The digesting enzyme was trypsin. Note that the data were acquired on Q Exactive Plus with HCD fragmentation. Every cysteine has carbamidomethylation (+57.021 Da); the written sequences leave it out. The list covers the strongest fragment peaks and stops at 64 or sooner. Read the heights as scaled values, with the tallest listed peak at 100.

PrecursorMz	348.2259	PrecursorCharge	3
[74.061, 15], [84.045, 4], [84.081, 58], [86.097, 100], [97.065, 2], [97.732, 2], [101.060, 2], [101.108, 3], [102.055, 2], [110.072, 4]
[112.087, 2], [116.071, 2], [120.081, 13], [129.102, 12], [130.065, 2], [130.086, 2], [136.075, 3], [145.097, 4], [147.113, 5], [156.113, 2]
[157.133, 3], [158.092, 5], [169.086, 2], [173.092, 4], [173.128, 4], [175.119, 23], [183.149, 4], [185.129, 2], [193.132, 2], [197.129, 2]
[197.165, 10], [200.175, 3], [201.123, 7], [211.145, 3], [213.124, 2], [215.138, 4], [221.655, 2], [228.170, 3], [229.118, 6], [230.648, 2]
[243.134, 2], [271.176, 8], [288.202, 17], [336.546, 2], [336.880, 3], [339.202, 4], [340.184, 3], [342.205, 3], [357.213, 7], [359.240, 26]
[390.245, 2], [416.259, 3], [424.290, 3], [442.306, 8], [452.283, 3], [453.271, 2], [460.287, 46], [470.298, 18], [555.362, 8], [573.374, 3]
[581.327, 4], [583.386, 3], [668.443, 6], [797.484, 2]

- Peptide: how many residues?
  The peptide is 9 residues long.

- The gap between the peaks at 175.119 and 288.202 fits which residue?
  Difference 113.083, in line with leucine or isoleucine (L/I) (residue mass 113.084).

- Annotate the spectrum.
  y1 +R: 175.12
y2 +L: 288.20
y3 +A: 359.24
y4 +T: 460.29
y4 2+: 230.65
y5 +L: 573.37
b2 +KV: 228.17
b3 +E: 357.21
b4 +I: 470.30
b5 +L: 583.39
y1-NH3: 158.09
y2-NH3: 271.18
y5-H2O: 555.36
y6-H2O: 668.44
y7-H2O: 797.48
b2-NH3: 211.15
b3-H2O: 339.20
b3-NH3: 340.18
b4-H2O: 452.28
b4-NH3: 453.27
a1: 101.11
a2: 200.18
int TA-CO: 145.10
int AL-CO: 157.13
int TA: 173.09
int AL: 185.13
int LT-H2O: 197.13
int VE-CO: 201.12
int LT: 215.14
int VE: 229.12
int EI: 243.13
immonium T: 74.06
immonium E-H2O: 84.05
immonium K-NH3: 84.08
immonium L/I: 86.10
immonium E: 102.06
immonium R-NH3: 112.09

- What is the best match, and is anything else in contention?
  KVEILTALR (near certain)

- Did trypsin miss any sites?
  n = 1; after K1.

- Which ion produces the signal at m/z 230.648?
  m/z 230.648, ion y4 2+, the last 4 residues (TALR), charge 2+.